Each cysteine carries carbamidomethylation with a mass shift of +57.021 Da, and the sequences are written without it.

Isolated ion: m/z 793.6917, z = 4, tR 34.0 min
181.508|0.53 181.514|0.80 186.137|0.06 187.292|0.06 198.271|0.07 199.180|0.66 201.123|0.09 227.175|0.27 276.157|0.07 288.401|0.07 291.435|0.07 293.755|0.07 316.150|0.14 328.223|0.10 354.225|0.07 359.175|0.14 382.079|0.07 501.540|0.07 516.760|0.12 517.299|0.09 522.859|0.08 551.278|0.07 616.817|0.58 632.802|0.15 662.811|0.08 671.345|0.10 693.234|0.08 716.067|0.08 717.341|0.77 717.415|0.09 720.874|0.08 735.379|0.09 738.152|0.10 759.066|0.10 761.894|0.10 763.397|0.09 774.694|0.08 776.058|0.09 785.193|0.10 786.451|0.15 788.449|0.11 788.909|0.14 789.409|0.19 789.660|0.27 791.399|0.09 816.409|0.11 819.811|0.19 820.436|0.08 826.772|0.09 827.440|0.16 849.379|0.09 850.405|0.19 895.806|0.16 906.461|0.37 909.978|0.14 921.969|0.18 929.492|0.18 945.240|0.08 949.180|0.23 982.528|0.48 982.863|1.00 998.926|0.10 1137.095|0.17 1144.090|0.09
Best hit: LITGPLVHYSDLTHLAGQKVVLVPAEDASK (60%) or none of these (40%)
Precursor neutral mass: 3170.738 Da
Ions assigned: 199.180 is a2, 227.175 is b2, 316.150 is int SDL, 328.223 is b3, 359.175 is y7²⁺, 717.341 is y7, 816.409 is y8, 826.772 is y23³⁺, 929.492 is y9, 982.528 is y28³⁺, 982.863 is y28³⁺ M+1

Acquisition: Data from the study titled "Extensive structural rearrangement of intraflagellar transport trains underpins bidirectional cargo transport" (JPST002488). Biological source: Chlamydomonas reinhardtii. Recorded for this sample: strain: CC-4422 (dhc1b-3, mt+); genotype: dhc1b-3 temperature-sensitive dynein-2 heavy chain mutant; material: cilia; treatment: 34 °C for 10 hours, in situ DSSO cross-linking; medium: Tris-acetate-phosphate (TAP); extract: DSSO cross-linked peptides, size exclusion chromatography fraction; fraction: SEC A4. The proteins were cleaved with trypsin. Note that the instrument was Orbitrap Eclipse.